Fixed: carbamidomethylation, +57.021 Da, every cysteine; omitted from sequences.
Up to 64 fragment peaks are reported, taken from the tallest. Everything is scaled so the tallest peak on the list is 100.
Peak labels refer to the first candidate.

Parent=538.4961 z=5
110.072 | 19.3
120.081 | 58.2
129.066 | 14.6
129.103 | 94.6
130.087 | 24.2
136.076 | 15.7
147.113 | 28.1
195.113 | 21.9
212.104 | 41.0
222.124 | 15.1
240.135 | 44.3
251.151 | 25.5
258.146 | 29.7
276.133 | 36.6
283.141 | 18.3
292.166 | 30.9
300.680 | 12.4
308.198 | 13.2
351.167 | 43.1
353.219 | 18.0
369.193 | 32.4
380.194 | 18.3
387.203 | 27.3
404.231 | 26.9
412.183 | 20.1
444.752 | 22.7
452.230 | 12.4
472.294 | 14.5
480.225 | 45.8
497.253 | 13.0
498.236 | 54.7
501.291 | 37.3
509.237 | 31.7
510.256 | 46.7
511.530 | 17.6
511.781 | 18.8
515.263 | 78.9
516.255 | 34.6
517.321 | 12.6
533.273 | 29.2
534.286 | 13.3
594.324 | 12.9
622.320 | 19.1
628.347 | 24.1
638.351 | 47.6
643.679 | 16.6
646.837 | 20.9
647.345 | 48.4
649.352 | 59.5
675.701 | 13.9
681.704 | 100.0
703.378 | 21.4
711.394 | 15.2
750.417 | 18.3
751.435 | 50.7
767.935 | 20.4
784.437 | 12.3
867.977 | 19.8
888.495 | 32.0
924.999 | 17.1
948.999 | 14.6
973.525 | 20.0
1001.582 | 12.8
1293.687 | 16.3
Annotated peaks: 147.113 y1; 510.256 y4; 638.351 y5; 751.435 y6; 251.151 y6(3+); 888.495 y7; 444.752 y7(2+); 1001.582 y8; 501.291 y8(2+); 1293.687 y10; 647.345 y10(2+); 711.394 y11(2+); 767.935 y12(2+); 867.977 y14(2+); 924.999 y15(2+); 973.525 y16(2+); 649.352 y16(3+); 681.704 y17(3+); 258.146 b2; 533.273 b4; 129.103 y1-H2O; 130.087 y1-NH3; 240.135 b2-H2O; 387.203 b3-H2O; 515.263 b4-H2O; 628.347 b5-H2O; 195.113 internal PP; 212.104 internal PN; 276.133 internal FQ; 283.141 internal PNA; 292.166 internal KY; 308.198 internal IPP; 380.194 internal ELH; 404.231 internal KFQ; 412.183 internal PNAE; 509.237 internal PPNAE; 622.320 internal PPNAEL; 110.072 imm H; 120.081 imm F; 136.076 imm Y
Proposed peptide: EKFQIPPNAELKYELHLKSFEK [0.99]
PTMs: none
Chemical formula: C126H194N30O35
Calculated monoisotopic mass: 2687.4323 Da
Intensity explained: 73%
Bonds covered: 15 of 21
Neutral mass: 2687.444 Da
Residues the ladder does not order: E1-K2, F3-Q4, A9-E10, Y13-E14, S19-E21

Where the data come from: Sample from Homo sapiens. Digested with trypsin. Fragmented using HCD.